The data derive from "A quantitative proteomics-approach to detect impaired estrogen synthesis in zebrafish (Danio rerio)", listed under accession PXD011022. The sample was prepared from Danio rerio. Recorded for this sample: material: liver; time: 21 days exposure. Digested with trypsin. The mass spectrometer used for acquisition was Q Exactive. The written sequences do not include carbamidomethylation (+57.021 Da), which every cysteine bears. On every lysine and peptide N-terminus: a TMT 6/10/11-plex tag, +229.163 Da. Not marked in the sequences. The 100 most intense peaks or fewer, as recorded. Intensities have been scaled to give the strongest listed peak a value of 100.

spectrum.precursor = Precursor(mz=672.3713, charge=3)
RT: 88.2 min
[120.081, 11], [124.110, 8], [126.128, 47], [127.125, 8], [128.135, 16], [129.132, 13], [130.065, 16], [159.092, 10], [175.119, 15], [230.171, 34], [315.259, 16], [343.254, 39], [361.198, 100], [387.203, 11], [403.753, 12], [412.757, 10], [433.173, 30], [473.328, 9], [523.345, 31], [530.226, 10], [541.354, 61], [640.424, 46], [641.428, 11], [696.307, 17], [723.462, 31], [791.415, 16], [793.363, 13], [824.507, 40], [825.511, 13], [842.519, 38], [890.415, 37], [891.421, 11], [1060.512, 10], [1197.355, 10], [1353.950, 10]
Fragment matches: 175.119 (y1) | 361.198 (y2) | 696.307 (y5) | 793.363 (y6) | 890.415 (y7) | 1060.512 (y9) | 343.254 (b1) | 541.354 (b3) | 640.424 (b4) | 842.519 (b6) | 523.345 (b3-H2O) | 723.462 (b5-H2O) | 824.507 (b6-H2O) | 315.259 (a1) | 433.173 (PGYD internal) | 530.226 (PPGYD internal) | 159.092 (imm. W) | 230.171 (intact tag) | 126.128 (reporter ion) | 127.125 (reporter ion) | 128.135 (reporter ion) | 129.132 (reporter ion) | 641.428 (b4 isotope) | 825.511 (b6-H2O isotope) | 891.421 (y7 isotope)
Putative IDs:
1. LPTVTTIVAPPGYDWR, probability 99%
Calculated mass: 2014.1091 Da; Matched intensity: 86%; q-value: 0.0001; Residues whose order the peaks leave open: P2-T3, V8-A9, G12-D14